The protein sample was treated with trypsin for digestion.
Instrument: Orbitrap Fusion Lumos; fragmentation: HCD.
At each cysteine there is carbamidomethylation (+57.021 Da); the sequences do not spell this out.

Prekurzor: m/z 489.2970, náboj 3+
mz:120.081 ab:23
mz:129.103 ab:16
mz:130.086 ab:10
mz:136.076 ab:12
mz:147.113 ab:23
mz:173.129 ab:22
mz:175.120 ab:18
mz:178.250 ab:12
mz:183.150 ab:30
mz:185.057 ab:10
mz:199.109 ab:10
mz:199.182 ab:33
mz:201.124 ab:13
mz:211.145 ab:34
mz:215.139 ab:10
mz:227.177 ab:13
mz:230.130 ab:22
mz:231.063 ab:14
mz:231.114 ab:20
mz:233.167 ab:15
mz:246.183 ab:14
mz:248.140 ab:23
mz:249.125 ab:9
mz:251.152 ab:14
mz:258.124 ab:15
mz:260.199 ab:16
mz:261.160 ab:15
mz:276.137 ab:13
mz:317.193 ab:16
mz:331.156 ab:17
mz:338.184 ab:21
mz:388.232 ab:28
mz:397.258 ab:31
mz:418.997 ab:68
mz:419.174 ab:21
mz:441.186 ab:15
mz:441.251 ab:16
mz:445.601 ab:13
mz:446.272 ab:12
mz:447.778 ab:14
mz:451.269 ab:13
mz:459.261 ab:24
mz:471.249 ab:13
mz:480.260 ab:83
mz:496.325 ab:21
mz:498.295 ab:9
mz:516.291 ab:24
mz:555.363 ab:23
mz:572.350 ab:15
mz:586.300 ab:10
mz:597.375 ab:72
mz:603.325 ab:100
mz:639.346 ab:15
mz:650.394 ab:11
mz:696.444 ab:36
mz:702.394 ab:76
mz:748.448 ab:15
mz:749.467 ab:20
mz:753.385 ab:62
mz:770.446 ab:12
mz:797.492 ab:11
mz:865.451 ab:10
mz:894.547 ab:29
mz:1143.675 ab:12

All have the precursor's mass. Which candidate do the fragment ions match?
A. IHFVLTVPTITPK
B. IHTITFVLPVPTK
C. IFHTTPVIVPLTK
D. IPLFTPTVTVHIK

D, sequence IPLFTPTVTVHIK. Tally of matched b and y ions: 2 for A, 2 for B, 2 for C and 13 for D.

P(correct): 0.99
Marked peaks:
120.081: imm(F)
129.103: y1-H2O
130.086: y1-NH3
147.113: y1
183.150: a2
211.145: b2
260.199: y2
338.184: int TVH
397.258: y3
447.778: y8^2
451.269: int TVHI
459.261: int PLFT
496.325: y4
498.295: y9^2
572.350: b5
597.375: y5
696.444: y6
770.446: b7
797.492: y7
894.547: y8